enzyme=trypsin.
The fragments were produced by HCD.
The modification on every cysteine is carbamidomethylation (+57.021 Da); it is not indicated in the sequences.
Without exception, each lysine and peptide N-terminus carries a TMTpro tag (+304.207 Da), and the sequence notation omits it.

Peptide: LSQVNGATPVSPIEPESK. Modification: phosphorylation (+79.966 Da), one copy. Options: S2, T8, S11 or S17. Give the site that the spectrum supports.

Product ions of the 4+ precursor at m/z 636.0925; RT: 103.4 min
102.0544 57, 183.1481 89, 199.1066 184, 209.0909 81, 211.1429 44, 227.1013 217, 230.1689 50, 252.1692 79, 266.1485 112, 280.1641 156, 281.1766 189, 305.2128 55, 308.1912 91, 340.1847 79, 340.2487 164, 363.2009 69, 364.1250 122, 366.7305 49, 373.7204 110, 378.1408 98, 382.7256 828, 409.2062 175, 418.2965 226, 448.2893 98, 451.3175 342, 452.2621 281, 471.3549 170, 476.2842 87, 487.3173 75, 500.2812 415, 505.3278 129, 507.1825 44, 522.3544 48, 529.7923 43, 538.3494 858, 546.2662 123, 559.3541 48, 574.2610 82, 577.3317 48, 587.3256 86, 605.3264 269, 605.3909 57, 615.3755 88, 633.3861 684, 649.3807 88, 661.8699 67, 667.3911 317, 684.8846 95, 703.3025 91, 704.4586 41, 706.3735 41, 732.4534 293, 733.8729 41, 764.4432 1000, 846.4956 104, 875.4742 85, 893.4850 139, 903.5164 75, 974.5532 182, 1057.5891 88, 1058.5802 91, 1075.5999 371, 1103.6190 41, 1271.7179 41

Ion(s) y10^2+ at 733.8729 and b8 at 1075.5999: match for S11, no match for T8. Putting the modification on S11 matches y4^2+ at 382.7256, y2 at 538.3494 and y4 at 764.4432; putting it on S17 does not. Ion evidence (b3 at 633.3861, b4 at 732.4534 and b8 at 1075.5999) fits S11, not S2. Modification site S11, peptide LSQVNGATPVS(+79.97)PIEPESK.

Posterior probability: 99%
Peak assignments: 764.4432 -> y4, 538.3494 -> y2, 382.7256 -> y4^2+, 633.3861 -> b3, 1075.5999 -> b8, 451.3175 -> y1, 667.3911 -> y3, 732.4534 -> b4, 418.2965 -> b1, 227.1013 -> internal EP, 199.1066 -> internal TP, 974.5532 -> b7, 893.4850 -> y5, 505.3278 -> b2, 364.1250 -> internal PVS(+79.97), 373.7204 -> y4-18^2+, 846.4956 -> b5, 378.1408 -> internal S(+79.97)PI, 684.8846 -> y10-98^2+, 703.3025 -> internal PVS(+79.97)PIE, 1058.5802 -> b8-17, 183.1481 -> internal PI-28, 1057.5891 -> b8-18, 615.3755 -> b3-18, 649.3807 -> y3-18, 875.4742 -> y5-18, 574.2610 -> internal PVS(+79.97)PI, 209.0909 -> internal EP-18, 340.1847 -> internal PIE, 903.5164 -> b6, 487.3173 -> b2-18, 605.3909 -> a3, 102.0544 -> imm(E), 305.2128 -> whole tag, 507.1825 -> internal S(+79.97)PIE, 211.1429 -> internal PI, 704.4586 -> a4, 1271.7179 -> b10, 733.8729 -> y10^2+, 1103.6190 -> y7